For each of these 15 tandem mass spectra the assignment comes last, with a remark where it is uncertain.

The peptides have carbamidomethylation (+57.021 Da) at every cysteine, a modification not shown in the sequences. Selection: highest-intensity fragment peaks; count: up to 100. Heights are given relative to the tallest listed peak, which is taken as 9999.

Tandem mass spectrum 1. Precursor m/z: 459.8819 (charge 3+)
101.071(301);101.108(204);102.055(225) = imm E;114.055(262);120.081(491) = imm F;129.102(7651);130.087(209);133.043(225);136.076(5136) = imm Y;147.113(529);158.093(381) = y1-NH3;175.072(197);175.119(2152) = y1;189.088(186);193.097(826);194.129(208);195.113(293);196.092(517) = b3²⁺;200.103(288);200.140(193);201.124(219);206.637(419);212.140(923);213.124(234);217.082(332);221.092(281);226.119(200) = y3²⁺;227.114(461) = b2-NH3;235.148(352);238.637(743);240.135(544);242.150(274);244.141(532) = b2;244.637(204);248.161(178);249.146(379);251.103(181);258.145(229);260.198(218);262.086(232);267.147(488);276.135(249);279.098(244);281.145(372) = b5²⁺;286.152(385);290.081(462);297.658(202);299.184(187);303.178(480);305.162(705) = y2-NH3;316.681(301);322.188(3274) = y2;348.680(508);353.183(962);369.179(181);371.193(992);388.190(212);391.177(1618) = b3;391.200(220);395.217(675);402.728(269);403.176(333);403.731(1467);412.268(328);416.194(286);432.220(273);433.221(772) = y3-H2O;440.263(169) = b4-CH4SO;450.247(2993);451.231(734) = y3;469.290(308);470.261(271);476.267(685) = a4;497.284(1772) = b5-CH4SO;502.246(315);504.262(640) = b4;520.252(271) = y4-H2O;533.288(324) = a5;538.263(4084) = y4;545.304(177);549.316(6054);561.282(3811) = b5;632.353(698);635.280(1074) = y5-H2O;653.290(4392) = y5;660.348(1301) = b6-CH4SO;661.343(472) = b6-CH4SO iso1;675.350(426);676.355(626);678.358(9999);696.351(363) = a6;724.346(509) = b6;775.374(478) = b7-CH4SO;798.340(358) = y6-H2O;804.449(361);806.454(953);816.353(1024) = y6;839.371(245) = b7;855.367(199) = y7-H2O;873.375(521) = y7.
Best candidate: SRM(ox)LGYDSEFR via the M+1 peak (prob. 0.99)
Theoretical neutral mass: 1375.6190 Da; Explained intensity: 44%

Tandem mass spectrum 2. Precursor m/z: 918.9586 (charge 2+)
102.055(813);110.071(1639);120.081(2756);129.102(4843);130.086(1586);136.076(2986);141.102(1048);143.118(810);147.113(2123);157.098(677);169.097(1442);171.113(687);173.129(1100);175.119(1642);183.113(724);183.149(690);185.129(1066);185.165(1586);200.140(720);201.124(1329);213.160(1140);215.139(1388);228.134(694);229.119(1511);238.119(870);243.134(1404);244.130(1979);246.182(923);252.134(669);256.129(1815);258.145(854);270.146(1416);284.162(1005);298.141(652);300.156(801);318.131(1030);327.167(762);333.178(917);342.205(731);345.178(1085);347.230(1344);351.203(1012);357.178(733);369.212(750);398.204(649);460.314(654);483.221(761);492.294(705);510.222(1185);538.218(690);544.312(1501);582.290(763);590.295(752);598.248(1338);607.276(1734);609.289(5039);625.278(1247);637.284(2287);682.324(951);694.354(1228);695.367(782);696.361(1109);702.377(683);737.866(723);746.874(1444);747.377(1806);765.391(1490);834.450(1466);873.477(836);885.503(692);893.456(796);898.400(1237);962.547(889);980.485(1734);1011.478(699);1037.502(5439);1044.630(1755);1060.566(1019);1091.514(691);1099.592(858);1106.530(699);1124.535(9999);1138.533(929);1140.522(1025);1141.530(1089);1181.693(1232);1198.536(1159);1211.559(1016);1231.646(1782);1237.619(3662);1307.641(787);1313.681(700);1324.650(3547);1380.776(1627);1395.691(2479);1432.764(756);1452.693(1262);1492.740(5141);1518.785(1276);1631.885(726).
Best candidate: unidentified

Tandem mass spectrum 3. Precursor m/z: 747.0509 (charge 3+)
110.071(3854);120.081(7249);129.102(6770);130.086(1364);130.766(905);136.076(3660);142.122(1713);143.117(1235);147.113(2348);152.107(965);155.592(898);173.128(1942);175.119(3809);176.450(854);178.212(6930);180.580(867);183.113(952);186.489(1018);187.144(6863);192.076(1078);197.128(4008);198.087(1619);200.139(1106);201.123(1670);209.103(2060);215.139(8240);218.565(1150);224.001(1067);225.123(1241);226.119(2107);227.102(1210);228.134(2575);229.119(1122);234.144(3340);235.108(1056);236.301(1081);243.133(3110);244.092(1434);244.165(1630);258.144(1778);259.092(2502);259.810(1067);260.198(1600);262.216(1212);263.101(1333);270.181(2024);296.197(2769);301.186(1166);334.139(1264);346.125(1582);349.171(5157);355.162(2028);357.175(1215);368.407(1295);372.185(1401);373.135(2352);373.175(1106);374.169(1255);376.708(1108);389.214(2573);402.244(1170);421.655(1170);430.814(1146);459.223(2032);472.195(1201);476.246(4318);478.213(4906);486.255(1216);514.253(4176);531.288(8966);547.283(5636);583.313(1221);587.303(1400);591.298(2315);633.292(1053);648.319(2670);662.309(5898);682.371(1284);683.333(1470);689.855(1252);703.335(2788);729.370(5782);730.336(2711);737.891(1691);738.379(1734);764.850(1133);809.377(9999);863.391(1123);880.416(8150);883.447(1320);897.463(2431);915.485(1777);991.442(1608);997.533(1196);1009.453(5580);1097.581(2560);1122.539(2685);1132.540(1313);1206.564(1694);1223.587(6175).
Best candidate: unidentified

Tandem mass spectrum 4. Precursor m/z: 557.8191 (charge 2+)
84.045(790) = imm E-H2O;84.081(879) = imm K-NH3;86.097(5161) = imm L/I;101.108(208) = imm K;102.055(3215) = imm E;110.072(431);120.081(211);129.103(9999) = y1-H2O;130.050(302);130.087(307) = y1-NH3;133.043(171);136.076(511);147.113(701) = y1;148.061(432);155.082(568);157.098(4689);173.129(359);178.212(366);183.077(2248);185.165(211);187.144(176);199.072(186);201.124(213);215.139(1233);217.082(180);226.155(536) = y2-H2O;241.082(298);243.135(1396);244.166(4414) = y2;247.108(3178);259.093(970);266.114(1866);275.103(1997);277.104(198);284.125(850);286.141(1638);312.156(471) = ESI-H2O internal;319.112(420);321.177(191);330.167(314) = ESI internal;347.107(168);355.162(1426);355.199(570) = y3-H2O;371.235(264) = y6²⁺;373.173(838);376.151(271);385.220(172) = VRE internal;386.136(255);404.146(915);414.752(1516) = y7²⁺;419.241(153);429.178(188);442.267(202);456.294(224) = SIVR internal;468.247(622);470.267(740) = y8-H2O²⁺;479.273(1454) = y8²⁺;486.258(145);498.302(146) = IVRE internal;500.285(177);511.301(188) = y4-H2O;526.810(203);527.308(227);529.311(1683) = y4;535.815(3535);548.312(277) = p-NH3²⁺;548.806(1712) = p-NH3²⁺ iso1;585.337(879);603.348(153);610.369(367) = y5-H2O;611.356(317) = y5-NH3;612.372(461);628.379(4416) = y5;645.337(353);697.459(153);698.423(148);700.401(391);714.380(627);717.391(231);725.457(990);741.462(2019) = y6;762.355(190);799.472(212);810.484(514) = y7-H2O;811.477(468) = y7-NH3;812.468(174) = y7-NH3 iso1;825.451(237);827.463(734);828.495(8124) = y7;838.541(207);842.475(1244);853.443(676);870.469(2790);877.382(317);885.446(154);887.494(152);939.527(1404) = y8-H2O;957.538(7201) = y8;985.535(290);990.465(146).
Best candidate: (ac)-IESIVREPK via the M+2 peak (prob. 0.90)
Theoretical neutral mass: 1111.6237 Da; Explained intensity: 57%

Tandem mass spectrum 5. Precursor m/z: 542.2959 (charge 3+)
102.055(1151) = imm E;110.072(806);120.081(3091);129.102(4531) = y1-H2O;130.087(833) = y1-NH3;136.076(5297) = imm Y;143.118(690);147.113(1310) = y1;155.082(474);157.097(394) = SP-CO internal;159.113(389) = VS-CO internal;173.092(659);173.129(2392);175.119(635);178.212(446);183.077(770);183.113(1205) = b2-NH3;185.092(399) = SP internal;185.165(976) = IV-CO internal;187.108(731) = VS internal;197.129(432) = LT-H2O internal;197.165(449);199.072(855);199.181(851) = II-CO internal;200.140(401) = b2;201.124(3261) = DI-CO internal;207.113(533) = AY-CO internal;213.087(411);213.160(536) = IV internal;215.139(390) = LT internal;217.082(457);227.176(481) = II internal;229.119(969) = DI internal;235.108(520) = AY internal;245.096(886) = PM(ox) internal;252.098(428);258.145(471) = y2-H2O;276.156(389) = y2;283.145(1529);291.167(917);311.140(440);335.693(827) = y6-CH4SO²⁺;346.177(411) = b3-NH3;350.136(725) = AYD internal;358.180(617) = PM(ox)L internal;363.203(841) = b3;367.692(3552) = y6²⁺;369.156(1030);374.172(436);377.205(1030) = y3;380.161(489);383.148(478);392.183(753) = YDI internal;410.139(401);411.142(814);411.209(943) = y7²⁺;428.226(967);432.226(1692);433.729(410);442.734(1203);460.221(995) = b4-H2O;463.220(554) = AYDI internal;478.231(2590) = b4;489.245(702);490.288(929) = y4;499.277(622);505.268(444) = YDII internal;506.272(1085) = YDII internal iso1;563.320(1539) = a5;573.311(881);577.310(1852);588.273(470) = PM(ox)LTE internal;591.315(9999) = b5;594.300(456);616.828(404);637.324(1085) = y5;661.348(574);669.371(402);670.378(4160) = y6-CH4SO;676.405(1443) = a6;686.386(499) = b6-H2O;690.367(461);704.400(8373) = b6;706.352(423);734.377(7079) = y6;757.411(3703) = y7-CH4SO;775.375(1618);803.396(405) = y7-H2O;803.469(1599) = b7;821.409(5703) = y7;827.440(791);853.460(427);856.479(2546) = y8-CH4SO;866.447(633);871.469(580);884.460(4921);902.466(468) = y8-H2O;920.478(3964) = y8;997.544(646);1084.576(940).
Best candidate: KAYDIIVSPM(ox)LTEK via the M+1 peak (prob. 0.99)
Theoretical neutral mass: 1622.8589 Da; Explained intensity: 70%

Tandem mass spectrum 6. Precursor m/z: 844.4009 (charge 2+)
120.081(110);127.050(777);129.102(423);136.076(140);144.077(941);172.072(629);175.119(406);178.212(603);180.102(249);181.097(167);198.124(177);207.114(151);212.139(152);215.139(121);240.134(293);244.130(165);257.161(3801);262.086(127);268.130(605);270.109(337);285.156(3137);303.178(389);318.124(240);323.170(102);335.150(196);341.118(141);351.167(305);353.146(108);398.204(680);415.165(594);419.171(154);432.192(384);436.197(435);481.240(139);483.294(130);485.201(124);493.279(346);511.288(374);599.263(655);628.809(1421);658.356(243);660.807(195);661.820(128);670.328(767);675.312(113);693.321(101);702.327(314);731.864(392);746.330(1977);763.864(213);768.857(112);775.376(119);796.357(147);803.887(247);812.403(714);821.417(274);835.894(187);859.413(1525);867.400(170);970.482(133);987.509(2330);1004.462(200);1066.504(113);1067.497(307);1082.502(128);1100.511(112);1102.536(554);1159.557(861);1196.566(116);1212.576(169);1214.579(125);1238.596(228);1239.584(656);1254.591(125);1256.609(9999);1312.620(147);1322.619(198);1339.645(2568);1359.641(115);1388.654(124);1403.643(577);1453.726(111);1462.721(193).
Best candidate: none found

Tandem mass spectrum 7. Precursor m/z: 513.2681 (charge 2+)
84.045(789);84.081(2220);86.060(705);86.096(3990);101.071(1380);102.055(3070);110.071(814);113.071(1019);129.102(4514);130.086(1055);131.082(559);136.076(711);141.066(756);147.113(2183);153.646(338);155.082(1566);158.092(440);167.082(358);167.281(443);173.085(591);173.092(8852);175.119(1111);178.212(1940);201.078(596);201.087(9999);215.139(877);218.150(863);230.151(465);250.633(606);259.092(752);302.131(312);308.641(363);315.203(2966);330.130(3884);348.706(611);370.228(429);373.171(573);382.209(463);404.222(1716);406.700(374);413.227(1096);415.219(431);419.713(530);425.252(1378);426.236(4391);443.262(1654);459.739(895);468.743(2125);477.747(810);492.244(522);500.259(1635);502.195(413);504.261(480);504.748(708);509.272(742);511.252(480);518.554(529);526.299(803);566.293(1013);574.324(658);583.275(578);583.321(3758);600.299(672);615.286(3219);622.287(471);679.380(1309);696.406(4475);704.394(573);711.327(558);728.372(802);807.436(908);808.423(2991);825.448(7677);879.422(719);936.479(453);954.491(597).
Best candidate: unknown

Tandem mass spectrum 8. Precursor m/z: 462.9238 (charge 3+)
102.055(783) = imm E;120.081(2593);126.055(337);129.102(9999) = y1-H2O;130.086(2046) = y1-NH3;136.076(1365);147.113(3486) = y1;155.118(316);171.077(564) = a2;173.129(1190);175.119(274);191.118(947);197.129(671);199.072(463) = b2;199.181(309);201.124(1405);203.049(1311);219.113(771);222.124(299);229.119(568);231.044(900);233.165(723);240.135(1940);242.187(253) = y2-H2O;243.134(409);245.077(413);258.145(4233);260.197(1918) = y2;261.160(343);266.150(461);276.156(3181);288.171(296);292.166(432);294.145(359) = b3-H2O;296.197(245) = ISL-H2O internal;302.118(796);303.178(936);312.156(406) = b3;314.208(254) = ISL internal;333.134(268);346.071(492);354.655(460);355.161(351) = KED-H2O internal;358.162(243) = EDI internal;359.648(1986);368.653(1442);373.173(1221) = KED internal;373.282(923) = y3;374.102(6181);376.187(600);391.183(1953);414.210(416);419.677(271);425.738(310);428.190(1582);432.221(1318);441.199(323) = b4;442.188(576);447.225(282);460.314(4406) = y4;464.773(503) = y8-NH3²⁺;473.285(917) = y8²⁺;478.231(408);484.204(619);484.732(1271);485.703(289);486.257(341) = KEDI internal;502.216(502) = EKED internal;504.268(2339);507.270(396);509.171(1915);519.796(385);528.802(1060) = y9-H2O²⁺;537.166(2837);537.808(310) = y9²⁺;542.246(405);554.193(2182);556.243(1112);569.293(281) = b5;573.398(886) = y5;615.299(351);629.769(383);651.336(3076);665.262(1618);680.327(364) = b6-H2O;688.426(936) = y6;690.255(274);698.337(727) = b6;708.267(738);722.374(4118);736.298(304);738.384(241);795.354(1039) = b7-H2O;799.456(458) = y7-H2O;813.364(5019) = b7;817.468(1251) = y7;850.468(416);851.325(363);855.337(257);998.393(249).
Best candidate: (pyro)-ESLEKEDISLIK via the M+1 peak (prob. 0.99)
Theoretical neutral mass: 1384.7450 Da; Explained intensity: 37%

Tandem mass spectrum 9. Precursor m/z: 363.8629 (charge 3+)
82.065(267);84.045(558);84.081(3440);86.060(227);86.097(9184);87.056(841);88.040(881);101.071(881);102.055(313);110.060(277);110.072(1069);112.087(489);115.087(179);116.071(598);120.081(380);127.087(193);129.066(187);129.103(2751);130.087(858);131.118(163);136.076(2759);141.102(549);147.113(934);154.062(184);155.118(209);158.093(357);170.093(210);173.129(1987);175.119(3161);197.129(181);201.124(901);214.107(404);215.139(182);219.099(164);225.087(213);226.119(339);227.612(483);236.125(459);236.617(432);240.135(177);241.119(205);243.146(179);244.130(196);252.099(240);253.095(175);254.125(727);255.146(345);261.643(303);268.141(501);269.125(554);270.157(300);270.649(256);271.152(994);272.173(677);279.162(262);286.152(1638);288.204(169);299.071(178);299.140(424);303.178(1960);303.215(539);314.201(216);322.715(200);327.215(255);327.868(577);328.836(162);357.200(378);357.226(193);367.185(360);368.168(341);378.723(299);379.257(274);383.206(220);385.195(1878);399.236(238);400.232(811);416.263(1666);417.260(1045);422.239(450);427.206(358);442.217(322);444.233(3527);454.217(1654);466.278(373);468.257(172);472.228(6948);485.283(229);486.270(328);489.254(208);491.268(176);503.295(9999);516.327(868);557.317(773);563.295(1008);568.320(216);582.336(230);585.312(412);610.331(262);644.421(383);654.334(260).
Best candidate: not identified

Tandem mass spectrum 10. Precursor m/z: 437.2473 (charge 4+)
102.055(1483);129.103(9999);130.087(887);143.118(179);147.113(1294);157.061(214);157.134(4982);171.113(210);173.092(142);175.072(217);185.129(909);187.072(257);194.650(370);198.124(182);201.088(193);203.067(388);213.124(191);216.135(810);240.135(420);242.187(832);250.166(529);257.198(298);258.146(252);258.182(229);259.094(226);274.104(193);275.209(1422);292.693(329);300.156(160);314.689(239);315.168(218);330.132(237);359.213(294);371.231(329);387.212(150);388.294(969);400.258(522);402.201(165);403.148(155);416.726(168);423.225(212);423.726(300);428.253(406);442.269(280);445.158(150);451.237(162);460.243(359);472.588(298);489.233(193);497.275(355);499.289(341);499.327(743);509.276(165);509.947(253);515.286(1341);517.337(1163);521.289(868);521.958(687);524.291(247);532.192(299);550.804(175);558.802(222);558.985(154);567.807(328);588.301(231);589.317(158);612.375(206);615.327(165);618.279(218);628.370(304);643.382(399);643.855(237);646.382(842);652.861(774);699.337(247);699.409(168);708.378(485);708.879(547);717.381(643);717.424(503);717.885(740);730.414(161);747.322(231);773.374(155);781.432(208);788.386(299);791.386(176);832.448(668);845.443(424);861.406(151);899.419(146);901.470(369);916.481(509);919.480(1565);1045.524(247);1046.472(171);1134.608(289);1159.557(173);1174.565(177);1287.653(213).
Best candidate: none found

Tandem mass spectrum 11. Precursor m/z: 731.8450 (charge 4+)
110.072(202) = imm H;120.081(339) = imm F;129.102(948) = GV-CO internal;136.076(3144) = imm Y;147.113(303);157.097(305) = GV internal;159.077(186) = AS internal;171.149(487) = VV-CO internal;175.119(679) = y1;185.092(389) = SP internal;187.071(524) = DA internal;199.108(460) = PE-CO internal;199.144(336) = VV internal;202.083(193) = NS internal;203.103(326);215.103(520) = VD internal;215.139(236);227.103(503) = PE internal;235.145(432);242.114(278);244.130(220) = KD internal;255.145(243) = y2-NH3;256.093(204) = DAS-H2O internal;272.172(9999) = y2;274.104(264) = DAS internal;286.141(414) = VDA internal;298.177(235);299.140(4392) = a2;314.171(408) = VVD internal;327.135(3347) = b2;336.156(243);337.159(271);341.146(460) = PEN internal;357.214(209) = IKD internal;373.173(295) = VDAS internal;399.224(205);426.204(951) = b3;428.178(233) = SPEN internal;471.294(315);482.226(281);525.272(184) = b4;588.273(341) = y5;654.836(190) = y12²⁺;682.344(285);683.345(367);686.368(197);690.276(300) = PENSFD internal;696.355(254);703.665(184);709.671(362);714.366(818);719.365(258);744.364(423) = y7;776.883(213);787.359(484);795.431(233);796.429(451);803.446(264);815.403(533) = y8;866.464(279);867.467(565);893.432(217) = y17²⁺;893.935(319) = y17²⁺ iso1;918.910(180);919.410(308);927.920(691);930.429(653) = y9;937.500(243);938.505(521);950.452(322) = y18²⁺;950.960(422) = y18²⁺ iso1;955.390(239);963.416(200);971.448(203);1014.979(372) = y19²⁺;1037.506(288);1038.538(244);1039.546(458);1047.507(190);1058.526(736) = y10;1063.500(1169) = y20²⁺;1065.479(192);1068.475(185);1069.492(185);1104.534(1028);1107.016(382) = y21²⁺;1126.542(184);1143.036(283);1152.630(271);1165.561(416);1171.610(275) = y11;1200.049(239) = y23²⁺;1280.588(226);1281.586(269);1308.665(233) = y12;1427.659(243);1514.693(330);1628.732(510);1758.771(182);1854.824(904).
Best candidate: YYVVDASPENSFDGAHIKDAGVSNDPR via the M+1 peak (prob. 0.90)
Theoretical neutral mass: 2922.3420 Da; Explained intensity: 69%

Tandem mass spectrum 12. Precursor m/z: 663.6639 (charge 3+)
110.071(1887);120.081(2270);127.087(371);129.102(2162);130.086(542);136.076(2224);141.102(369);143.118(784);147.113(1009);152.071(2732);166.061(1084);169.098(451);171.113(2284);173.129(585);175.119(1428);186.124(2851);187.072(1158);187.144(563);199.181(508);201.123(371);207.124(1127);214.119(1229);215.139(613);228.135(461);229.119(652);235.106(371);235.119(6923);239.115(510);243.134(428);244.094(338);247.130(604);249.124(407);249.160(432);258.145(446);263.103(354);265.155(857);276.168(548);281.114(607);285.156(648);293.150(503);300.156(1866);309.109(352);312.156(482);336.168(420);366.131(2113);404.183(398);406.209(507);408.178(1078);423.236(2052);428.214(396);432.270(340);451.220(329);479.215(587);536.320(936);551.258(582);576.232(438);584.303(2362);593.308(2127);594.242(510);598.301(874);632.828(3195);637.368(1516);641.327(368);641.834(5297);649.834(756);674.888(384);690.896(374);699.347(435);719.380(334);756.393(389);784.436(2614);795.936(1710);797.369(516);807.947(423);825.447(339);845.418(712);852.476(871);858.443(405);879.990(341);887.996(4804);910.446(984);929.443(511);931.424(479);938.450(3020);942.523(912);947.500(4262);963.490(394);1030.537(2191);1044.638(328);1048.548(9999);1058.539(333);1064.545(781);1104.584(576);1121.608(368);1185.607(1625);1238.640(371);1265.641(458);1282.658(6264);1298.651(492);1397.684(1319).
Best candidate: unidentified

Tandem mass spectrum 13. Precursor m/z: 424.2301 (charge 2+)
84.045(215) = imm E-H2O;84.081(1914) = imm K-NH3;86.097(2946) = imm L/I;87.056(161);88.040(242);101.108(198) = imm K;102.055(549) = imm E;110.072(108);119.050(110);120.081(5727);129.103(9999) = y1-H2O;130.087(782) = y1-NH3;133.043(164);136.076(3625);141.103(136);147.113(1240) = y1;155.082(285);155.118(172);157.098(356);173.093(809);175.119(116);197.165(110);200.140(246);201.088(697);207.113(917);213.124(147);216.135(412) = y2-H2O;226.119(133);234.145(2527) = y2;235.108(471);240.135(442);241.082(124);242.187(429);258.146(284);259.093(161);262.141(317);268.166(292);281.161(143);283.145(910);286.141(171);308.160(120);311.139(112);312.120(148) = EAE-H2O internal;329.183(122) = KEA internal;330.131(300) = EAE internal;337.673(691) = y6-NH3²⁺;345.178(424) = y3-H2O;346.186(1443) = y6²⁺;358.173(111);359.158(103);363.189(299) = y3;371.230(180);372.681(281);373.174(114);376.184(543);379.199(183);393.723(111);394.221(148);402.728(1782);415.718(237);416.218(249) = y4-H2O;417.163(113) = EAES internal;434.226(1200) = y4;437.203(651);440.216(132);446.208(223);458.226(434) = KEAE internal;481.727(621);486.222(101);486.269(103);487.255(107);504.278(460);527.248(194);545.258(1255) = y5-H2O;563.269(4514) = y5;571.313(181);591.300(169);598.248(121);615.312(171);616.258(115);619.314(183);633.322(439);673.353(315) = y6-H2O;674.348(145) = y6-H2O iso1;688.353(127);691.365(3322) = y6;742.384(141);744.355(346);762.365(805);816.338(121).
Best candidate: (ac)-IKEAESK via the M+1 peak (prob. 0.90)
Theoretical neutral mass: 845.4494 Da; Explained intensity: 56%

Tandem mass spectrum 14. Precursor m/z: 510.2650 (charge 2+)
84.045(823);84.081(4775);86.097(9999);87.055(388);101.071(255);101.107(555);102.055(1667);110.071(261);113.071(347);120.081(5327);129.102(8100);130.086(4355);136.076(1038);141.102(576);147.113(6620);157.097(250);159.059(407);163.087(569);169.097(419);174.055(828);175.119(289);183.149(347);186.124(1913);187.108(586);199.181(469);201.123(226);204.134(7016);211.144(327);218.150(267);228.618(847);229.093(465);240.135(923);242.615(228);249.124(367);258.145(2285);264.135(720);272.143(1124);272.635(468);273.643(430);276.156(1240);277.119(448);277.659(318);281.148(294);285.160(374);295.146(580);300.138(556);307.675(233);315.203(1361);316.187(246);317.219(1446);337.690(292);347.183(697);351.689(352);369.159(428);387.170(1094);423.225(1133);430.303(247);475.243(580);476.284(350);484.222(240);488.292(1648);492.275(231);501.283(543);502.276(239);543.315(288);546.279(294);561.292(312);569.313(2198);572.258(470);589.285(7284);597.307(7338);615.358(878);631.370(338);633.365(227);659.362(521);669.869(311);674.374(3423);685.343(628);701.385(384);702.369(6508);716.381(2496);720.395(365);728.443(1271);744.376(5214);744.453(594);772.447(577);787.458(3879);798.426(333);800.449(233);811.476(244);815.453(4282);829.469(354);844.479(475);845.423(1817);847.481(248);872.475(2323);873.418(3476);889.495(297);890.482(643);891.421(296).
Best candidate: unidentified

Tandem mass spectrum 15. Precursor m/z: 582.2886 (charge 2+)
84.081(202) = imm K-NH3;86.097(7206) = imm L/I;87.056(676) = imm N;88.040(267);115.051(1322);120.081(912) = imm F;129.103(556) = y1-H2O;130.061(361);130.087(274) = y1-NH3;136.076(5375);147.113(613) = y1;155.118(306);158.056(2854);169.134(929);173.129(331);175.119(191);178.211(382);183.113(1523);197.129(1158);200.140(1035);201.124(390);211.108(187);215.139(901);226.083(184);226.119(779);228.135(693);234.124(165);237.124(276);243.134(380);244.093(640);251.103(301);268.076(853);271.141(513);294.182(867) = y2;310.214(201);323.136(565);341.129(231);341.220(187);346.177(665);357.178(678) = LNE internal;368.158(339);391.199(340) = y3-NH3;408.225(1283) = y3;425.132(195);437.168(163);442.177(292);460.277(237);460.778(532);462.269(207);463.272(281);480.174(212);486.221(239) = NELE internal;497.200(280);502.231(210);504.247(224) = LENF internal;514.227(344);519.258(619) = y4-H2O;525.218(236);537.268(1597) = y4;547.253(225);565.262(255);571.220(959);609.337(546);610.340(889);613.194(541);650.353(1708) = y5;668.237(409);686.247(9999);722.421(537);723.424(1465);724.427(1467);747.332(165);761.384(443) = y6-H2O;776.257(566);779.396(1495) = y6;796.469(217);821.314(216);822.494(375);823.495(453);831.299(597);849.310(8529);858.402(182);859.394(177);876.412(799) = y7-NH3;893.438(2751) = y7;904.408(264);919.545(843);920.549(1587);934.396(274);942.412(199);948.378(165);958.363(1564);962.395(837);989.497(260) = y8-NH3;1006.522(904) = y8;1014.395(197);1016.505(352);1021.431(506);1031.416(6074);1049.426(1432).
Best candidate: (ac)-NLNELENFK via the M+1 peak (prob. 0.50) or (ac)-N(deam)LNELENFK (prob. 0.40)

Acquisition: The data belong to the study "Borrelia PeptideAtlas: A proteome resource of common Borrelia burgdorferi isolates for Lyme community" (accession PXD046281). The sample derives from Borreliella burgdorferi.